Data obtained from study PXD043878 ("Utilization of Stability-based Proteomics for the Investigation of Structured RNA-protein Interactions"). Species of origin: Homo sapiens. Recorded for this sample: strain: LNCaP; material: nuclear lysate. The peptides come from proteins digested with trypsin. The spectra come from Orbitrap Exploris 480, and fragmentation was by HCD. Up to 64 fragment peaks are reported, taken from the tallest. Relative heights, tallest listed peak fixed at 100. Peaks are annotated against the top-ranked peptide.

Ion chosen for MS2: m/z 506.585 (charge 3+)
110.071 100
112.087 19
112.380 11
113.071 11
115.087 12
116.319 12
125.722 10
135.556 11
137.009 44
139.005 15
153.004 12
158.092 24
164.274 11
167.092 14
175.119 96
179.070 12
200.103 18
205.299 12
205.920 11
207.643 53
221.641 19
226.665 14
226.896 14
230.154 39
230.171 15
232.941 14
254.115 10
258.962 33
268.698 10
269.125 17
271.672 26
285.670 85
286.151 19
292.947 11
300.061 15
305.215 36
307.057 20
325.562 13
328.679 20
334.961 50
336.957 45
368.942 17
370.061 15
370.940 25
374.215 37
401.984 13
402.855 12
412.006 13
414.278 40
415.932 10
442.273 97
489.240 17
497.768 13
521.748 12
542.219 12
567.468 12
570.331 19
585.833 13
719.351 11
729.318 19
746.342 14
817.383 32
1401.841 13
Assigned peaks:
175.12: y1 +R
374.22: y3 +AQ
489.24: y4 +D
746.34: y6 +QE
817.38: y7 +A
442.27: b1 +[TMTpro]-H
221.64: b1++
570.33: b2 +Q
285.67: b2++
158.09: y1-NH3
286.15: y2-NH3
729.32: y6-NH3
414.28: a1
200.10: internal AQ
110.07: H immonium
112.09: R-NH3 immonium
305.22: cleaved tag
Potential peptides:
* [TMTpro]-HQMAQEDAQR | 99%
Mods: a TMTpro tag on the N-terminus
Molecular formula: C55[13C]7H101N19[15N]2O21S
Monoisotopic mass: 1516.7377 Da
Matched intensity: 46%
Bond coverage: 7 of 9
Species: Homo sapiens
Measured neutral mass: 1516.733 Da
Peptide ends: one end was not made by the enzyme